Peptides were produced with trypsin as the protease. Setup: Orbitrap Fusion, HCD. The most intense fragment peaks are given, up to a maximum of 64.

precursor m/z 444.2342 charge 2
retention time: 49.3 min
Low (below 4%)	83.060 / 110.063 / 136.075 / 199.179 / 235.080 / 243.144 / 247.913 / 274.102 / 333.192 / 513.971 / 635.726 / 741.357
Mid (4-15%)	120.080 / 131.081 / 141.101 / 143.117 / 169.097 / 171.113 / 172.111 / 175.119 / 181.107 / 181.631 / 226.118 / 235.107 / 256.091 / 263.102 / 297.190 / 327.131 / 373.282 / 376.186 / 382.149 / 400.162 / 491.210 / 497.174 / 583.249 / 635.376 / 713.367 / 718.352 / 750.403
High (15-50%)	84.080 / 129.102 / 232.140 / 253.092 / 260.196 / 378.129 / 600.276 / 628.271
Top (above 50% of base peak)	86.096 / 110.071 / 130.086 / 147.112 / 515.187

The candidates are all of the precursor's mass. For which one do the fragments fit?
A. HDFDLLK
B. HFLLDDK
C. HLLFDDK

Option A, HDFDLLK. b and y ions matched to peaks: 10 for A, 3 for B and 3 for C.

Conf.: very high, 99%
Peak assignments: y1 147.112; y2 260.196; y3 373.282; y5 635.376; y6 750.403; b2 253.092; b3 400.162; b4 515.187; b5 628.271; b6 741.357; y1-H2O 129.102; y1-NH3 130.086; b2-H2O 235.080; b3-H2O 382.149; b4-H2O 497.174; a5 600.276; int(DF-CO) 235.107; int(DF) 263.102; int(FDL) 376.186; int(DFD) 378.129; int(DFDL) 491.210; Imm-K-NH3 84.080; Imm-L/I 86.096; Imm-H 110.071; Imm-F 120.080